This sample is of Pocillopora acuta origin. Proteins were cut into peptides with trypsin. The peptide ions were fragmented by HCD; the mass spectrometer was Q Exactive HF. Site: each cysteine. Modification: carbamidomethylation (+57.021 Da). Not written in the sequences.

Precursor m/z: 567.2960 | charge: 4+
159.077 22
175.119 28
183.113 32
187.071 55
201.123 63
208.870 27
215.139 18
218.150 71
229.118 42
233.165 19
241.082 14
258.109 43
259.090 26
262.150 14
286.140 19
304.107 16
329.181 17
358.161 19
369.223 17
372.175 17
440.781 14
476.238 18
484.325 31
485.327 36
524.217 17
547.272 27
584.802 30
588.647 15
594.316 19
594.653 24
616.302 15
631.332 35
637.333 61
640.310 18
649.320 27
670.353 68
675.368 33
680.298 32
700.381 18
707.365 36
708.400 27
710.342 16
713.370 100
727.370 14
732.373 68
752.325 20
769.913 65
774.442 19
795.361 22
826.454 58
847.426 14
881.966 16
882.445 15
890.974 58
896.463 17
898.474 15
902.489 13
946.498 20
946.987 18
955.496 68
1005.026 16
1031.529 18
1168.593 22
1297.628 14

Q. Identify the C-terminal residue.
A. Lysine, K.

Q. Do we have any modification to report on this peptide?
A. Negative.

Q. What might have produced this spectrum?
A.
  AGEVEELIKEHEQVKAEEAK | 99%

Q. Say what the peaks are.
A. 159.077 internal-GE-CO; 187.071 internal-GE; 201.123 y2-NH3; 218.150 y2; 229.118 internal-EV; 241.082 internal-EE-H2O; 258.109 b3; 259.090 internal-EE; 286.140 internal-GEV; 329.181 y3-H2O; 358.161 internal-EVE; 372.175 internal-EEL; 476.238 y4; 547.272 y5; 584.802 y10++; 594.316 y15+++; 594.653 y15+++ isotope; 637.333 y16+++; 640.310 y11-H2O++; 649.320 y11++; 670.353 y17+++; 675.368 y6; 707.365 b19+++; 710.342 b7-H2O; 713.370 y12++; 732.373 y19+++; 769.913 y13++; 774.442 y7; 826.454 y14++; 881.966 y15-H2O++; 882.445 y15-NH3++; 890.974 y15++; 902.489 y8; 946.498 y16-H2O++; 946.987 y16-NH3++; 955.496 y16++; 1005.026 y17++; 1031.529 y9; 1168.593 y10; 1297.628 y11

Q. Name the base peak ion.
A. That's y12++ at m/z 713.370, in other words the last 12 residues (KEHEQVKAEEAK), charge 2+.

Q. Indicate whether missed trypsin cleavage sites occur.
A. Missed cleavage count: 2; located after K9 and K15.